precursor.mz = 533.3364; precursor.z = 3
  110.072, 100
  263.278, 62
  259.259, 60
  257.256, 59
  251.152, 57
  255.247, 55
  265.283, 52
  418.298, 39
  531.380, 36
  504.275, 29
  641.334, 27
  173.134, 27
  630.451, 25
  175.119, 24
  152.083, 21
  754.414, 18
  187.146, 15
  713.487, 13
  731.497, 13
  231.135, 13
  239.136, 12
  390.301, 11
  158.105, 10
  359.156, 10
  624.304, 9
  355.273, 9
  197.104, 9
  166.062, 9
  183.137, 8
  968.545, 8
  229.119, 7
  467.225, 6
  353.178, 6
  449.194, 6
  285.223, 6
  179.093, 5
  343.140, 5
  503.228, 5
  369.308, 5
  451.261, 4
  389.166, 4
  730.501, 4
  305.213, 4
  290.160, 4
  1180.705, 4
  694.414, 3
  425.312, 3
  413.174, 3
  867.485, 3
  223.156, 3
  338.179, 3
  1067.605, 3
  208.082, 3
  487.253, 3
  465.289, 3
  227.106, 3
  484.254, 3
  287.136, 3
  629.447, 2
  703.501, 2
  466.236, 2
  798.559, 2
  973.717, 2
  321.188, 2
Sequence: [TMTpro]-ILVTLLHSLER (99%)
Mods: a TMTpro tag on the N-terminus
Error: -0.9 ppm
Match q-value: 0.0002
Precursor neutral mass: 1596.987 Da
Order taken from the database: S8-E10
Annotation:
| m/z | ion |
|---|---|
| 175.119 | y1 |
| 504.275 | y4 |
| 641.334 | y5 |
| 754.414 | y6 |
| 968.545 | y8 |
| 1067.605 | y9 |
| 1180.705 | y10 |
| 418.298 | b1 |
| 531.380 | b2 |
| 630.451 | b3 |
| 731.497 | b4 |
| 287.136 | y2-NH3 |
| 487.253 | y4-NH3 |
| 624.304 | y5-NH3 |
| 713.487 | b4-H2O |
| 390.301 | a1 |
| 703.501 | a4 |
| 338.179 | internal-LHS |
| 451.261 | internal-LLHS |
| 467.225 | internal-HSLE |
| 110.072 | Imm-H |
| 305.213 | cleaved tag |

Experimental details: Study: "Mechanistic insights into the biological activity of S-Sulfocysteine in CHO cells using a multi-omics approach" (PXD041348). Taxonomy: Cricetulus griseus. Conditions of this sample: run type: fraction series; strain: CHO-K1 GS; material: cells; extract: tryptic peptides, high pH reversed-phase fraction; fraction: fraction 4. Cleavage enzyme: trypsin. Spectra from timsTOF Pro.